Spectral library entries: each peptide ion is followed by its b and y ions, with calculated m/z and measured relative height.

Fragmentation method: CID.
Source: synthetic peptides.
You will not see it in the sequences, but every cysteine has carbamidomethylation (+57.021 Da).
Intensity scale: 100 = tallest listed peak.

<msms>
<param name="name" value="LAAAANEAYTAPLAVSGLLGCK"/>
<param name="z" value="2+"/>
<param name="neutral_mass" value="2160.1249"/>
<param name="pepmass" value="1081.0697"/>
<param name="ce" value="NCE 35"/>
<Mz>364.165 477.249 512.283 590.333 641.325 647.354 712.362 734.387 833.455 875.426 904.492 917.972 953.491 976.473 1047.510 1114.629 1185.666 1257.647 1286.714 1328.684 1427.753 1449.777 1520.814 1649.857 1763.900 1797.974</Mz>
<RelativeIntensity>4 4 1 1 3 5 4 21 10 7 9 2 1 11 21 100 39 2 37 2 4 23 12 3 3 2</RelativeIntensity>
<ion>"y3" "y4" "b6" "y5" "b7" "y6" "b8" "y7" "y8" "b9" "y9" "y18++" "y19++" "b10" "b11" "y11" "y12" "b13" "y13" "b14" "b15" "y14" "y15" "y16" "y17" "b19"</ion>
</msms>

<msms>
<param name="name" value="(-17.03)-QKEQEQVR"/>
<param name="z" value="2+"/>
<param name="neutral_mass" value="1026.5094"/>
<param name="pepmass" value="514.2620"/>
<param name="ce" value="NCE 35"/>
<Mz>175.119 240.134 249.121 274.187 313.643 330.177 369.177 377.672 394.698 402.246 458.746 497.235 531.289 626.278 659.347 754.337 788.390 853.405</Mz>
<RelativeIntensity>100 26 3 37 12 2 19 3 9 57 7 39 56 11 43 13 41 20</RelativeIntensity>
<ion>"y1" "b2" "b4++" "y2" "b5++" "y5++" "b3" "b6++" "y6++" "y3" "y7++" "b4" "y4" "b5" "y5" "b6" "y6" "b7"</ion>
</msms>

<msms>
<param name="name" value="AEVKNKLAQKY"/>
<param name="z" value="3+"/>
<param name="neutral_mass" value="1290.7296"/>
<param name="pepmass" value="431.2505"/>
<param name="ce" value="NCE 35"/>
<Mz>155.592 182.081 201.087 300.155 310.176 311.682 335.698 375.729 392.240 438.235 496.798 509.272 542.293 546.332 555.835 610.854 622.356 670.388 864.494</Mz>
<RelativeIntensity>4 5 15 2 5 8 1 1 12 3 17 22 2 100 27 4 6 6 2</RelativeIntensity>
<ion>"y2++" "y1" "b2" "b3" "y2" "y5++" "b6++" "y6++" "b7++" "y3" "y8++" "y4" "b5" "y9++" "b10++" "y10++" "y5" "b6" "y7"</ion>
</msms>

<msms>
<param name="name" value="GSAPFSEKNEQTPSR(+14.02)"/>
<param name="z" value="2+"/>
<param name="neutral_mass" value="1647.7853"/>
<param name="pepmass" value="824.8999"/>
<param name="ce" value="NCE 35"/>
<Mz>373.219 460.219 474.267 487.257 595.294 602.326 668.828 676.294 717.355 731.368 752.873 796.389 804.389 845.411 918.432 973.506 1047.474 1102.549 1175.533 1189.581 1276.580 1336.649 1433.702 1460.665</Mz>
<RelativeIntensity>13 1 10 1 5 10 3 3 100 10 21 3 3 32 2 25 7 11 7 17 7 4 4 2</RelativeIntensity>
<ion>"y3" "b5" "y4" "y8++" "y10++" "y5" "y11++" "b7" "y12++" "y6" "y13++" "y14++" "b8" "y7" "b9" "y8" "b10" "y9" "b11" "y10" "b12" "y11" "y12" "b14"</ion>
</msms>

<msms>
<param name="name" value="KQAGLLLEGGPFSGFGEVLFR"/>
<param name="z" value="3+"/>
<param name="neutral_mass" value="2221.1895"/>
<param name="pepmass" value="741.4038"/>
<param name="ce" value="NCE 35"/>
<Mz>322.187 328.198 427.261 434.240 435.271 455.771 462.751 484.282 498.303 506.267 534.340 579.801 606.343 611.388 628.327 649.859 656.838 663.382 678.370 685.349 720.404 724.472 749.870 751.904 780.414 806.412 844.936 853.514 862.954 867.472 894.470 910.536 919.496 924.494 948.007 951.012 967.557 983.525 1011.526 1024.546 1047.555 1064.610 1158.594 1211.678 1255.647 1298.710 1312.668 1355.732 1369.690</Mz>
<RelativeIntensity>25 1 2 5 31 2 2 3 17 8 29 2 14 21 89 52 19 19 20 35 79 31 2 7 12 27 28 28 26 38 41 13 2 100 4 51 42 8 39 19 2 2 4 6 9 3 2 2 4</RelativeIntensity>
<ion>"y2" "b3" "b8++" "y7++" "y3" "b9++" "y8++" "b10++" "b5" "y9++" "y4" "y10++" "b12++" "b6" "y11++" "b13++" "y12++" "y5" "b14++" "y13++" "y6" "b7" "y14++" "b15++" "b16++" "y15++" "b17++" "b8" "y16++" "y7" "b18++" "b9" "y17++" "y8" "y18++" "b19++" "b10" "y19++" "y9" "b20++" "y20++" "b11" "y10" "b12" "y11" "b13" "y12" "b14" "y13"</ion>
</msms>

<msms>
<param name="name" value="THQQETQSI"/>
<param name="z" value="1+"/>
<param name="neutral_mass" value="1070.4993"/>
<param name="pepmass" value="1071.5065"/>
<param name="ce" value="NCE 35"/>
<Mz>367.172 448.240 495.231 624.274 705.341 725.321 833.400 853.380 940.412 970.459</Mz>
<RelativeIntensity>11 2 14 34 8 28 20 100 65 6</RelativeIntensity>
<ion>"b3" "y4" "b4" "b5" "y6" "b6" "y7" "b7" "b8" "y8"</ion>
</msms>

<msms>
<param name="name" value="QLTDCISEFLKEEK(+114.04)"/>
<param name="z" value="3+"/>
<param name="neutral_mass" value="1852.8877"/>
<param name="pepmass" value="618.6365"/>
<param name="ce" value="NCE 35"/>
<Mz>242.150 261.156 324.172 343.198 380.714 390.198 454.248 458.225 519.241 562.285 647.336 668.334 698.842 731.339 732.856 756.356 760.420 797.377 806.880 818.371 863.422 907.488 947.414 1036.531 1094.482 1123.563 1207.566</Mz>
<RelativeIntensity>4 30 6 3 7 8 21 7 15 100 40 1 34 4 3 38 27 35 42 1 7 18 4 6 2 7 1</RelativeIntensity>
<ion>"b2" "y1" "y4++" "b3" "y5++" "y2" "y6++" "b4" "y3" "y8++" "y4" "b11++" "y10++" "b6" "b12++" "y11++" "y5" "b13++" "y12++" "b7" "y13++" "y6" "b8" "y7" "b9" "y8" "b10"</ion>
</msms>

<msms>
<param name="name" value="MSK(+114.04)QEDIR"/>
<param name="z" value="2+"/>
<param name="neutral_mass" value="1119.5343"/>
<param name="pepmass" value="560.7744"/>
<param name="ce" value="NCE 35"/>
<Mz>175.119 219.080 288.203 295.142 330.669 403.230 417.177 451.738 461.218 495.254 532.273 589.276 660.331 718.319 833.346 902.469 946.430 989.501</Mz>
<RelativeIntensity>11 2 100 2 5 12 7 62 34 32 53 2 29 9 53 2 9 9</RelativeIntensity>
<ion>"y1" "b2" "y2" "b4++" "y5++" "y3" "b6++" "y6++" "b3" "y7++" "y4" "b4" "y5" "b5" "b6" "y6" "b7" "y7"</ion>
</msms>

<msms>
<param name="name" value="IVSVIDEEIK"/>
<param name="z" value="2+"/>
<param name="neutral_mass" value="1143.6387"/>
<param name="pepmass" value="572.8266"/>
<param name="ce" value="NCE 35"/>
<Mz>213.160 260.197 300.192 373.700 389.239 399.260 466.750 512.344 516.285 518.282 627.371 633.309 746.393 756.414 845.461 885.456 932.494 998.540 1031.562</Mz>
<RelativeIntensity>19 4 5 2 2 7 6 8 8 6 3 13 29 1 9 5 100 4 2</RelativeIntensity>
<ion>"b2" "y2" "b3" "y6++" "y3" "b4" "y8++" "b5" "y9++" "y4" "b6" "y5" "y6" "b7" "y7" "b8" "y8" "b9" "y9"</ion>
</msms>